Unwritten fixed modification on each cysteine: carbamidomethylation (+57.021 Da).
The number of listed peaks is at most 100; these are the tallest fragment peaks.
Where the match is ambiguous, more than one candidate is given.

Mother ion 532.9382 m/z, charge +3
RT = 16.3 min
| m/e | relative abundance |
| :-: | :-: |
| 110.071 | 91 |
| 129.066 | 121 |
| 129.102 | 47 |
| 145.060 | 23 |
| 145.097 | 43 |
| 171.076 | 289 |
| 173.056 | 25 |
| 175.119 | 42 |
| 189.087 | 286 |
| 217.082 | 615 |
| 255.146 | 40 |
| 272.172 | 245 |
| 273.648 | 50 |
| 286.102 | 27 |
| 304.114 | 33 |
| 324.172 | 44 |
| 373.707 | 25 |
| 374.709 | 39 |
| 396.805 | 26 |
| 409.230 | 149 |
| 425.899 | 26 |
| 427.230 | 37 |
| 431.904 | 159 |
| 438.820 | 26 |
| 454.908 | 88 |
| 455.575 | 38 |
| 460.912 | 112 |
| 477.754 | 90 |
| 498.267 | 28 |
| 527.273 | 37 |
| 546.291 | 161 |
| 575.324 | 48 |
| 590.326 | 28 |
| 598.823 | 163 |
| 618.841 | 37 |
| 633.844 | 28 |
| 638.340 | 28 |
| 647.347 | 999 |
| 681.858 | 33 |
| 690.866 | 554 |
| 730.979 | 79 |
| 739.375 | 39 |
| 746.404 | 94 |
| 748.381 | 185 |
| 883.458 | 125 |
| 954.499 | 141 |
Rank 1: TDSPK[+114.0429]AHVTHHPR
Confidence: 99%
Mods: a diglycine remnant of ubiquitin on K5 | Calculated mass: 1595.7917 Da | Mass error: +0.7 ppm | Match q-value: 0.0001 | Order taken from the database: none
Assignments: 175.12 is y1 | 272.17 is y2 | 409.23 is y3 | 546.29 is y4 | 273.65 is y4^2 | 324.17 is y5^2 | 746.40 is y6 | 373.71 is y6^2 | 883.46 is y7 | 954.50 is y8 | 477.75 is y8^2 | 598.82 is y9^2 | 431.90 is y10^3 | 690.87 is y11^2 | 460.91 is y11^3 | 748.38 is y12^2 | 217.08 is b2 | 304.11 is b3 | 255.15 is y2-NH3 | 638.34 is y10-H2O^2 | 681.86 is y11-H2O^2 | 739.38 is y12-H2O^2 | 286.10 is b3-H2O | 189.09 is a2 | 427.23 is int(SPK[+114.0429]) | 498.27 is int(SPK[+114.0429]A) | 110.07 is immonium H

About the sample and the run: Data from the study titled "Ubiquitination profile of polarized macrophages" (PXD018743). Derived from Mus musculus. Conditions of this sample: material: macrophages; treatment: lipopolysaccharide; extract: K-ε-GG ubiquitin remnant peptide enrichment. The peptides come from proteins digested with trypsin. Instrument used: Q Exactive. Fragmentation used: HCD.